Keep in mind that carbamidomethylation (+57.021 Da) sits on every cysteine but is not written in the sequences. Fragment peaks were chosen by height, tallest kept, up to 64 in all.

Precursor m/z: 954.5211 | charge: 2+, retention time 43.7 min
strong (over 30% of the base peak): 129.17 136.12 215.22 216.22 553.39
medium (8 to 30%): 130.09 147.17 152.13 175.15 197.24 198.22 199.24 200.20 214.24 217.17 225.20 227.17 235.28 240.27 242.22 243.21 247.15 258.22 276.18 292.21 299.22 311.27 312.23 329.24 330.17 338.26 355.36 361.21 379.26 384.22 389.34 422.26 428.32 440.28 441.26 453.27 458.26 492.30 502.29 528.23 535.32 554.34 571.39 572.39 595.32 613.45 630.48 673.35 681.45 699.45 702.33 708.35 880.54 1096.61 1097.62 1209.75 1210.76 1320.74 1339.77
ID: ELSKLQLTDSYQLLEK
Confidence: 0.99
Not ruled out: -
Modifications: none
Molecular formula: C85H142N20O29
Bond coverage: 12 of 15
From protein: Glucose-1-phosphatase (agp, P19926)
Position in protein: 171-186
Species: Escherichia coli
Marked peaks:
129.17: y1-H2O+
215.22: a2+
553.39: b5-H2O+
136.12: immonium Y
243.21: b2+
571.39: b5+
276.18: y2+
258.22: y2-H2O+
502.29: y4+
147.17: y1+
389.34: y3+
312.23: b3-H2O+
1096.61: y9+
330.17: b3+
225.20: b2-H2O+
1209.75: y10+
880.54: y7+
458.26: b4+
440.28: b4-H2O+
630.48: y5+
572.39: b5+ isotope
1320.74: y11-NH3+
681.45: b6-H2O+
1210.76: y10+ isotope
699.45: b6+

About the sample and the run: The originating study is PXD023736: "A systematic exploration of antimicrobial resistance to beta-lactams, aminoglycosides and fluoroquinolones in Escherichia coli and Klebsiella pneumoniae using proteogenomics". Organism(s): Escherichia coli. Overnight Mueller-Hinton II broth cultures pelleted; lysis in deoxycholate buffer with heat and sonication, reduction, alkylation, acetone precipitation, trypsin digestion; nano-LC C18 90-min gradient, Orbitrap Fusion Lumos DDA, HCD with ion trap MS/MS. Peptides were generated by digestion with trypsin. Fragmentation was carried out by HCD, with Orbitrap Fusion Lumos as the instrument. Low-resolution MS/MS; allow 0.5 m/z on fragment masses.